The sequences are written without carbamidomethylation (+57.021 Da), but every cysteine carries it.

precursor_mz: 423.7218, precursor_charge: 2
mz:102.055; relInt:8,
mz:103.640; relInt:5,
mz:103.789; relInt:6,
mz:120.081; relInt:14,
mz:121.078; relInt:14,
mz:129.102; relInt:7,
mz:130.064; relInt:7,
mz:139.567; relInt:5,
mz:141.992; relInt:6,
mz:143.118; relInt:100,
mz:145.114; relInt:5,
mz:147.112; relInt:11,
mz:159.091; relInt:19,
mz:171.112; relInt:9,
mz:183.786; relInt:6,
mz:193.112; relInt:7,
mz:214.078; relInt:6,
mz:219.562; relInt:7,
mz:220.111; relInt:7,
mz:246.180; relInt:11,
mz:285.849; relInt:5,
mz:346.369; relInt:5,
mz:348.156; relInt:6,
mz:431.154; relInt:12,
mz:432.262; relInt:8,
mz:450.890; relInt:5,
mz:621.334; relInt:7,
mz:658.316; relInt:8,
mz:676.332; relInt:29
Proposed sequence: GIEDWVK
Estimated probability: 85%
Modifications: none
Calculated monoisotopic mass: 845.4283 Da
Explained intensity: 64%
From protein: NADP-dependent glyceraldehyde-3-phosphate dehydrogenase (LOC112284313, A9SS48)
Location: 352-358
Organism: Physcomitrium patens
Residues whose order the peaks leave open: G1-I2, E3-D4
Peak labels:
- y_1, 147.112
- y_2, 246.180
- y_3, 432.262
- y_5, 676.332
- b_2, 171.112
- y_1-H2O, 129.102
- y_5-H2O, 658.316
- a_2, 143.118
- internal-EDW, 431.154
- imm(E), 102.055
- imm(W), 159.091

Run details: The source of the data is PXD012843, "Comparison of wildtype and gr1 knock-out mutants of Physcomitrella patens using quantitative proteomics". The sample was sourced from Physcomitrium patens. The study asks how loss of the plastid/mitochondrial glutathione reductase GR1 affects the moss proteome and redox balance. Wild-type background (redox sensor line) and gr1 knockout protonema were metabolically labelled with 15N and mixed, under low light or after 1 h of high light, with one label swap per light condition. The sample: material: protonema; treatment: high light; time: 1 h; mixed genotypes: wild type background (plastid roGFP2 sensor line) and gr1 knockout. The proteins underwent trypsin digestion. Mass spectrometer: Q Exactive. Fragmentation method: HCD.